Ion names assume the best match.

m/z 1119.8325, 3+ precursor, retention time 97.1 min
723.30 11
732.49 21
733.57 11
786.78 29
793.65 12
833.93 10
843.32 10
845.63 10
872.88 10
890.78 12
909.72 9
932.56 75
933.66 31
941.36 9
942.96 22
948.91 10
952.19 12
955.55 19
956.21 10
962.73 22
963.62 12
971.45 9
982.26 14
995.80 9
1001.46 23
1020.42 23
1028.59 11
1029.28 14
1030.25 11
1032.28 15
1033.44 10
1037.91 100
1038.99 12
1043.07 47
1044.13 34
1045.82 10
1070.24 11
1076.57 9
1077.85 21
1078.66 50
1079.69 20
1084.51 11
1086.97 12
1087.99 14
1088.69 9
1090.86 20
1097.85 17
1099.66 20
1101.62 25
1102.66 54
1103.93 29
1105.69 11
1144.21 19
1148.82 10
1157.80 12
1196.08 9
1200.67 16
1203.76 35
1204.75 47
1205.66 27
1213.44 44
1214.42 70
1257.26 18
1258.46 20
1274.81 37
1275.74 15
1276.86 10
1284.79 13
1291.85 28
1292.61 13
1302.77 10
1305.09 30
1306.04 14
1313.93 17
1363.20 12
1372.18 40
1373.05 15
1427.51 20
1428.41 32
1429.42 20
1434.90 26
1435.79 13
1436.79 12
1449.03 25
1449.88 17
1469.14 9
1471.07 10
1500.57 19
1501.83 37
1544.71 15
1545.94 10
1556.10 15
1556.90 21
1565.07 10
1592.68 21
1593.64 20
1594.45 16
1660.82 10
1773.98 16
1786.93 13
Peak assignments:
y6	732.49
y7	845.63
y8	932.56
y10	1102.66
y11	1203.76
y12	1274.81
y13	1434.90
y14^2	786.78
y15^2	843.32
y21^2	1204.75
y22^2	1284.79
y25^2	1500.57
b12	1544.71
b14	1786.93
b15^2	962.73
b20^2	1213.44
b21^2	1257.26
b22^2	1313.93
b25^2	1471.07
y6 13C	733.57
y8 13C	933.66
y12 13C	1275.74
y13 13C	1435.79
Top hit: MVQE(+14.02)QC(+57.02)C(+57.02)HSQLEELHC(+57.02)ATGISLANEQDR
Probability: 75%
Competing matches: none close
Measured neutral mass: 3356.476 Da

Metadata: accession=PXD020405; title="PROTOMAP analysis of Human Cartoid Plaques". Sample organism: Homo sapiens. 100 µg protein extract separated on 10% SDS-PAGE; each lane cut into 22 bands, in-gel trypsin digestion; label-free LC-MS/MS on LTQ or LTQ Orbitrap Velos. Sample details: material: carotid atherosclerotic plaque tissue; clinical group: carotid atherosclerosis; method: SDS-PAGE in-gel tryptic digest, label-free LC-MS/MS; fraction: gel band 5. Digest: trypsin. The peptide ions were fragmented by CID. Fragment m/z values are accurate only to about 0.5.